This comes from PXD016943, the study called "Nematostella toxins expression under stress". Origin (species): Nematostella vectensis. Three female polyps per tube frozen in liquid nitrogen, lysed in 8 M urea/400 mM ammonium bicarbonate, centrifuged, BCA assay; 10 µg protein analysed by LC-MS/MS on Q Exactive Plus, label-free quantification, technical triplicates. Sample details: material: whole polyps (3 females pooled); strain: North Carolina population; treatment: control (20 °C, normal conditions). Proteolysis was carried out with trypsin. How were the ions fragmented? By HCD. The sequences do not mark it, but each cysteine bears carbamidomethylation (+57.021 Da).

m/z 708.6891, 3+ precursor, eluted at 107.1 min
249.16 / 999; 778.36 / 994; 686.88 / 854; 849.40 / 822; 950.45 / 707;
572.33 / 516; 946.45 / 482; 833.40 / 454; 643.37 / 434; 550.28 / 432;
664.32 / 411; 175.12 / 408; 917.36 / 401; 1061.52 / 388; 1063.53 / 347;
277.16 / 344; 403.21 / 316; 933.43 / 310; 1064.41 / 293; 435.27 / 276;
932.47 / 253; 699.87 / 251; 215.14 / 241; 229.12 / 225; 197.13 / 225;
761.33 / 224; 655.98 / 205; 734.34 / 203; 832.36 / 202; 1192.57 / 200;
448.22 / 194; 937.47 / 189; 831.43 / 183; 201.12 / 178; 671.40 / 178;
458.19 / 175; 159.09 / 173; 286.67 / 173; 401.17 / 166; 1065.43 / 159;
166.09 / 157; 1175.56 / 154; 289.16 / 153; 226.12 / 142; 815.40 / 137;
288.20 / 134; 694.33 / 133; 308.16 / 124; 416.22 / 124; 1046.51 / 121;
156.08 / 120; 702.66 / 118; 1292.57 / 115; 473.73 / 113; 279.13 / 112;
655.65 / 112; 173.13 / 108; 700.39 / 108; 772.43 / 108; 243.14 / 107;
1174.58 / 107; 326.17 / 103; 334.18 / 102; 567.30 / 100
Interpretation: LYGPSTDVVELTANNFNNR, near certain
PTMs: none
Chemical formula: C92H142N26O32
Calculated monoisotopic mass: 2123.0283 Da
Share of listed intensity explained: 56%
Protein match: protein disulfide-isomerase (NEMVEDRAFT_v1g117546, A7SGL1)
Species: Nematostella vectensis
Precursor neutral mass: 2123.045 Da
Termini: one end was not made by the enzyme
Labelled peaks: a(2) at 249.16; y(6) at 778.36; y(7) at 849.40; y(8) at 950.45; b(8) at 833.40; y(4) at 550.28; y(5) at 664.32; y(1) at 175.12; b(10) at 1061.52; y(9) at 1063.53; b(2) at 277.16; y(3) at 403.21; y(8)-NH3 at 933.43; b(9) at 932.47; int LT at 215.14; int VE at 229.12; int LT-H2O at 197.13; y(6)-NH3 at 761.33; b(7) at 734.34; y(10) at 1192.57; int VE-CO at 201.12; int PSTD at 401.17; y(10)-NH3 at 1175.56; y(2) at 289.16; b(8)-H2O at 815.40; y(9)-NH3 at 1046.51; int EL at 243.14; b(3) at 334.18